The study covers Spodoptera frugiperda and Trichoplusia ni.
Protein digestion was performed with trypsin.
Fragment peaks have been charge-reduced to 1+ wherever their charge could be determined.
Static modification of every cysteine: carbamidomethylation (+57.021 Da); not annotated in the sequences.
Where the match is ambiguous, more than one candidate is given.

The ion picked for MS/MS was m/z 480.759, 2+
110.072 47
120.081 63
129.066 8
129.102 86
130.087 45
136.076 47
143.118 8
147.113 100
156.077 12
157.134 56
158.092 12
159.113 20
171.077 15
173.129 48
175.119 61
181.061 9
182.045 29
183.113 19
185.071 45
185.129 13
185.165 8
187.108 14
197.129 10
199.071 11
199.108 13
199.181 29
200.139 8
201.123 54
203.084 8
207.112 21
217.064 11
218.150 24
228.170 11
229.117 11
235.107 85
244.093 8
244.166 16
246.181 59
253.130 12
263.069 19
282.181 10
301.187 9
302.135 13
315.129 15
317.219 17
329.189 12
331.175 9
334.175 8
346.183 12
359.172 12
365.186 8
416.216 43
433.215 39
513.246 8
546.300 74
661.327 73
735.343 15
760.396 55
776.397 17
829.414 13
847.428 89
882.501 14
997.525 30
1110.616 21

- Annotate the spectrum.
  175.119 (y1 +R), 346.183 (y3 +GN), 433.215 (y4 +S), 546.300 (y5 +L), 661.327 (y6 +D), 760.396 (y7 +V), 847.428 (y8 +S), 201.123 (b2 +IS), 158.092 (y1-NH3), 829.414 (y8-H2O), 183.113 (b2-H2O), 282.181 (b3-H2O), 173.129 (a2), 302.135 (SVD internal)

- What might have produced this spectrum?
  ISVDLSGNR [confident, 99%]

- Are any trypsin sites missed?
  It has none.

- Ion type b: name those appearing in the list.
  b2.

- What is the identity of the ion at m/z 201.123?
  Identity of m/z 201.123: b2 - the first 2 residues (IS), charge 1+.

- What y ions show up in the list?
  y1, y3, y4, y5, y6, y7 and y8.